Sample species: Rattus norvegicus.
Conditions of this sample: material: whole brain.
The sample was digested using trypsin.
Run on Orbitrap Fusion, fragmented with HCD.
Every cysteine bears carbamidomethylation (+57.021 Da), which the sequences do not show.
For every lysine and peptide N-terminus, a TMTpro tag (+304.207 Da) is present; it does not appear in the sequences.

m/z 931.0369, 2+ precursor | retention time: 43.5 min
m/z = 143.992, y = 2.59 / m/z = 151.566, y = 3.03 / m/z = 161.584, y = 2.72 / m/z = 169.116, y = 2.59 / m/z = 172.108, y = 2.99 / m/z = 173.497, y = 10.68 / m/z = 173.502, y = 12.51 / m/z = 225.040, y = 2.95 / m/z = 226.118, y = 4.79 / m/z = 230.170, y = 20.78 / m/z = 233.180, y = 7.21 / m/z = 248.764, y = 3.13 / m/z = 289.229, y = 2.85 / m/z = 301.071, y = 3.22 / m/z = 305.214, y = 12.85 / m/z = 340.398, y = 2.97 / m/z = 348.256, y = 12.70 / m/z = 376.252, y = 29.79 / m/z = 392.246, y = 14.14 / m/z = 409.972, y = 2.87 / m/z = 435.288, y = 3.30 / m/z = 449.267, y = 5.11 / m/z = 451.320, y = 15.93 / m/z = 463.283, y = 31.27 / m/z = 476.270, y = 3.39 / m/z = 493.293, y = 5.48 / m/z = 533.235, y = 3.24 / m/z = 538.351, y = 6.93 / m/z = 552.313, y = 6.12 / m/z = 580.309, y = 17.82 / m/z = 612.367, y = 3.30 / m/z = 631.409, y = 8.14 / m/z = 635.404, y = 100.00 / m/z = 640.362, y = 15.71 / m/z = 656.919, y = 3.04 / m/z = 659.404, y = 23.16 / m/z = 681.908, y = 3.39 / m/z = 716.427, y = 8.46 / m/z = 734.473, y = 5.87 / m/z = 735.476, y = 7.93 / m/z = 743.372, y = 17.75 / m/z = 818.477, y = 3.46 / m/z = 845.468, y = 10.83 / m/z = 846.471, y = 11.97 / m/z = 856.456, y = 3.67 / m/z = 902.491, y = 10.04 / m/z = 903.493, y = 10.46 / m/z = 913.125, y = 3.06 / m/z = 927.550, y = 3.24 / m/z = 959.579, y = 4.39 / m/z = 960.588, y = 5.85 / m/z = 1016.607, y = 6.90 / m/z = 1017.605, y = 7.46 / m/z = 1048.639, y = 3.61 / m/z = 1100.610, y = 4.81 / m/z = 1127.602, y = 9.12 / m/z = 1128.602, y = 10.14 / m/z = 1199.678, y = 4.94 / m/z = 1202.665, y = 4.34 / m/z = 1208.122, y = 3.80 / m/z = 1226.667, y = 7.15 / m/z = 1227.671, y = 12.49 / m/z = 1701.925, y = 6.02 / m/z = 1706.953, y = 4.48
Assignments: 226.118 internal PQ, 305.214 intact tag, 348.256 a1, 376.252 b1, 435.288 a2, 451.320 y1, 463.283 b2, 538.351 y2, 631.409 a4, 635.404 y3, 659.404 b4, 716.427 b5, 734.473 y4, 845.468 b6, 902.491 b7, 903.493 b7 isotope, 959.579 y6, 1016.607 y7, 1017.605 y7 isotope, 1127.602 b9, 1128.602 b9 isotope, 1202.665 y9, 1226.667 b10
Rank 1: ASPVGEGPQVPSK [99%]
Mods: only the fixed ones
Molecular formula: C70[13C]14H139N17[15N]4O25
Matched intensity: 57%
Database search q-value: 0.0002
Protein match: Cdc42 effector protein 1 (Cdc42ep1, A1A5P0)
Position in protein: 297-309
Species: Rattus norvegicus
Precursor neutral mass: 1860.059 Da